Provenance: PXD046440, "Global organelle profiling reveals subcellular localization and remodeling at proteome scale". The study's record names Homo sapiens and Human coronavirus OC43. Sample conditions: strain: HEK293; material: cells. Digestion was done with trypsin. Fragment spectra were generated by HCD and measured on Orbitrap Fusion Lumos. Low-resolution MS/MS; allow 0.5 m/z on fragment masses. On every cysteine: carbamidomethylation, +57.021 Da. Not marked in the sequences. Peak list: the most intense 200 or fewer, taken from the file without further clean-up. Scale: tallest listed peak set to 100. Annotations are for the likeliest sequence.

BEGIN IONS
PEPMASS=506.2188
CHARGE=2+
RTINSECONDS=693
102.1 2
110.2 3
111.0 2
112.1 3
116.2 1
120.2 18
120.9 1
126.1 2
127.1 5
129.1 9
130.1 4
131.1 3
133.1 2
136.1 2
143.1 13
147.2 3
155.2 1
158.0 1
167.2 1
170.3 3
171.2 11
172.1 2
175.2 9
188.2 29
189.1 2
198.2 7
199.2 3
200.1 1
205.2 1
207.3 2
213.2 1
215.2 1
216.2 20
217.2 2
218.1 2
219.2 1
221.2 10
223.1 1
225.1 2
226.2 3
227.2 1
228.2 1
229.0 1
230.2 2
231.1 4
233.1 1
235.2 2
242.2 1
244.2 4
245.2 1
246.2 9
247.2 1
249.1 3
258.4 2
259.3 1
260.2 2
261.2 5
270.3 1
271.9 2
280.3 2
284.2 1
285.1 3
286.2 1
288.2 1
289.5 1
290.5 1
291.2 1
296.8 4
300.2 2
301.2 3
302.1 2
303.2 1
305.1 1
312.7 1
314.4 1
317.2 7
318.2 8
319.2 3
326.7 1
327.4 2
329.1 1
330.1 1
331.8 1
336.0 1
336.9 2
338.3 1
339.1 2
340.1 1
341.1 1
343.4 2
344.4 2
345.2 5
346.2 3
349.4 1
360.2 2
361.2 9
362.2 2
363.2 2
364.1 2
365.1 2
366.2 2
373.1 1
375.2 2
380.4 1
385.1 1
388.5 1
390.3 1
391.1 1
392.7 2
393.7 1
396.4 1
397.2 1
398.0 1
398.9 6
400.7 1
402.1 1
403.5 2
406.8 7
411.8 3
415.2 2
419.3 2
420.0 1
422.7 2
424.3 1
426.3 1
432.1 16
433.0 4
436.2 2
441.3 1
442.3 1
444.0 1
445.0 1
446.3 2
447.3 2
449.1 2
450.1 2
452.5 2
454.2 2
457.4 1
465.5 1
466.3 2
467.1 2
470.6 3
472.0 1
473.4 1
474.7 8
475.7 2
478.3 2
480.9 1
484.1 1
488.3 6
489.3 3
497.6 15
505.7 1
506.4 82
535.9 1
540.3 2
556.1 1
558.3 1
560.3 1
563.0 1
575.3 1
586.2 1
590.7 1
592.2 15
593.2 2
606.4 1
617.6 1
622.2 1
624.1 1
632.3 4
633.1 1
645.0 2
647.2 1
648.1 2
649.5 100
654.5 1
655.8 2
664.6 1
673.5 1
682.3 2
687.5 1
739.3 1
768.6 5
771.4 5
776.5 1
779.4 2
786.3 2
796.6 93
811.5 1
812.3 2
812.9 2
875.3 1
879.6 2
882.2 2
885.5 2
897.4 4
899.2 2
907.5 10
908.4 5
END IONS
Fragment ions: 120.2 F immonium, 175.2 y1, 188.2 a2, 198.2 b2-H2O, 216.2 b2, 345.2 b3-H2O, 361.2 y3, 362.2 y3 iso1, 363.2 b3, 432.1 y4, 433.0 y4 iso1, 497.6 prec-H2O++, 592.2 y5, 593.2 y5 iso1, 632.3 y6-NH3, 649.5 y6, 779.4 y7-NH3, 796.6 y7, 897.4 y8
Leading candidate: NTFGCAGER
Match probability: 99%
Other possibilities: none close
Modifications: only the fixed ones
Calculated mass: 1010.4240 Da
Error: -0.9 ppm
Share of listed intensity explained: 42%
Neutral mass: 1010.423 Da
Order not fixed by the main ion series: G7-E8